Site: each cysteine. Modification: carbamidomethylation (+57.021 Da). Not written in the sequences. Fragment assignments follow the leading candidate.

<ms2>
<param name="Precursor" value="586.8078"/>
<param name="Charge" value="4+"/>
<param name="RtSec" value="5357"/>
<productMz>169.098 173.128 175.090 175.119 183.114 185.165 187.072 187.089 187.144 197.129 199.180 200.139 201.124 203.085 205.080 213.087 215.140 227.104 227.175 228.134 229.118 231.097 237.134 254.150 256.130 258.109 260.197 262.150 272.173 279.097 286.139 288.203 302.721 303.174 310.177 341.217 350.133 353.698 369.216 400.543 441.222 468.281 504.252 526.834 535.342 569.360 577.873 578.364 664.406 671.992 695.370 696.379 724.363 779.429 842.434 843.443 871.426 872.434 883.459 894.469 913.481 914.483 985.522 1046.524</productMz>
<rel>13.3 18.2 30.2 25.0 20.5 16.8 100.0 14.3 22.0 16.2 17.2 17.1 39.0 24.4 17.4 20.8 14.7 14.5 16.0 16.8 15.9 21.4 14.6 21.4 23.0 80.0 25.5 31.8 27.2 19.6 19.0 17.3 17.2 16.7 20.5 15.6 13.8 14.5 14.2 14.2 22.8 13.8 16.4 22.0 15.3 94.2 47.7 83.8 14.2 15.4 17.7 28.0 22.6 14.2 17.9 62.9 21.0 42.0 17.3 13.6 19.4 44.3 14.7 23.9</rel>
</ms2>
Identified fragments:
* 260.197 = y2
* 228.134 = y6(3+)
* 883.459 = y8
* 1046.524 = y9
* 256.130 = b3
* 369.216 = b4
* 468.281 = b5
* 303.174 = b6(2+)
* 353.698 = b7(2+)
* 400.543 = b12(3+)
* 671.992 = b19(3+)
* 341.217 = a4
Best match: PGTLVHTLGDAHVYSNHVDALK - 80%

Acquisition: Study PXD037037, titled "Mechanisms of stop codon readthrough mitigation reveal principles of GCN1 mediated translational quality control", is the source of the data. Species listed for the study: Caenorhabditis elegans and Homo sapiens. Digestion protease: trypsin. The instrument in this experiment was Q Exactive HF; ions were fragmented by HCD.